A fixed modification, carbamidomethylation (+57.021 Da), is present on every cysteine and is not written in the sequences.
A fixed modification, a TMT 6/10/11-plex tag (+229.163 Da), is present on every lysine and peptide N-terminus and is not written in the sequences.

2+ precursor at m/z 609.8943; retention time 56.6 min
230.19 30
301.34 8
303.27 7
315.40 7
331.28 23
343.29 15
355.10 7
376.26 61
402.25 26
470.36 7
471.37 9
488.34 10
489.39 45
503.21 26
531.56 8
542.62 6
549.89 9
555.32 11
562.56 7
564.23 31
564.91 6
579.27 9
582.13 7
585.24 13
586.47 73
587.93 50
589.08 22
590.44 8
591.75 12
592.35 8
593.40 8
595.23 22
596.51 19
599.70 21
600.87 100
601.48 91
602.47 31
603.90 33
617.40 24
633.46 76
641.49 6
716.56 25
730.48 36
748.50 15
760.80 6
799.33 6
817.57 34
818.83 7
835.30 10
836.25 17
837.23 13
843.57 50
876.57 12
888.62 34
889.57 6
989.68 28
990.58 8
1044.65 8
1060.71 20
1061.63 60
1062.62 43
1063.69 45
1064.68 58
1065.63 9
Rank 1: TATNLLK
P(correct): 0.90
Not ruled out: TATNIIK [0.05]
The sequence fits with Ile and with Leu.
Modified residues: only the fixed ones
Formula: C49[13C]8H101N11[15N]2O15
Error: -0.7 ppm
Cleavages seen: 6 of 6
Order not shown by the fragments: none
Annotation (best match): precursor-H2O++ (600.87), y1 (376.26), b6 (843.57), y2 (489.39), b5 (730.48), y5 (817.57), y6 (888.62), b3 (503.21), b2 (402.25), y4 (716.56), b4 (617.40), b1 (331.28), y2-H2O (471.37), a1 (303.27), y6 iso1 (889.57)

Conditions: The biological source of the sample is Homo sapiens. Protease: trypsin. Precursors were fragmented using CID; instrument: Orbitrap Fusion Lumos. Fragments were measured at unit resolution, so match them within 0.5 m/z.